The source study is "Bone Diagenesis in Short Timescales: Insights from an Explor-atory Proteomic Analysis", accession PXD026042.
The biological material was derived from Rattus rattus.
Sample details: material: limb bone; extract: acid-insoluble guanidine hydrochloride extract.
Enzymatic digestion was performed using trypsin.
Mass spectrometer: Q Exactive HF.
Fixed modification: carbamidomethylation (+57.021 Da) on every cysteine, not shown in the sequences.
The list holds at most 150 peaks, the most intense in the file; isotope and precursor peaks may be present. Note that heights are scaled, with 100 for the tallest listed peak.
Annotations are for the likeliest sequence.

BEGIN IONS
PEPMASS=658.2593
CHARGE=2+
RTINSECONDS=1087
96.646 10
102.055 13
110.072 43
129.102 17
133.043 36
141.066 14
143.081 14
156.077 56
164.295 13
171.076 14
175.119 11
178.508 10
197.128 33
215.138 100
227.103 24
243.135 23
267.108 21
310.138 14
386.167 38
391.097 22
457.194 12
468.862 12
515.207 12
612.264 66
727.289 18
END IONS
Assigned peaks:
a2: 215.14
y5: 612.26
y1: 156.08
immonium H: 110.07
y3: 386.17
immonium C(cam): 133.04
PE internal: 227.10
b2: 243.14
y2-18: 267.11
y6: 727.29
a1: 102.06
PETE internal: 457.19
y4: 515.21
Best match: ELACDDPETEH
Assignment confidence: almost certain
Modified residues: only the fixed ones
Calculated mass: 1314.5034 Da
Precursor error: +0.5 ppm
Share of listed intensity explained: 71%
Bond coverage: 6 of 10
Neutral mass: 1314.504 Da
Specificity: one end was not made by the enzyme